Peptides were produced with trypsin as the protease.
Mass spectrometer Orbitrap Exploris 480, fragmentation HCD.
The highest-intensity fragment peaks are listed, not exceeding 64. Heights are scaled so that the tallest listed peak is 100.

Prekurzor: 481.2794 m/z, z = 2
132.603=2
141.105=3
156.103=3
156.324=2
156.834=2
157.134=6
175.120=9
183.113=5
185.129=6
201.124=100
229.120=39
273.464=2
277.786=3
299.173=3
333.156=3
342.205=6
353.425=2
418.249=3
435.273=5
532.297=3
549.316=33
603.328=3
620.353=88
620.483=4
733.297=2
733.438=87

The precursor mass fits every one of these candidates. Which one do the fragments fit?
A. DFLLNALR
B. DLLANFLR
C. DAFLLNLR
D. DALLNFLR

The answer is B. How many b and y ions does each candidate match? 1 for A, 7 for B, 1 for C and 3 for D.

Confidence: secure
Identified fragments: a2 (201.124) | y5 (620.353) | y6 (733.438) | b2 (229.120) | y4 (549.316) | y1 (175.120) | int(LA) (185.129) | int(LA-CO) (157.134) | b3 (342.205) | y3 (435.273) | y5-NH3 (603.328) | int(ANF) (333.156) | y3-NH3 (418.249) | int(LAN) (299.173)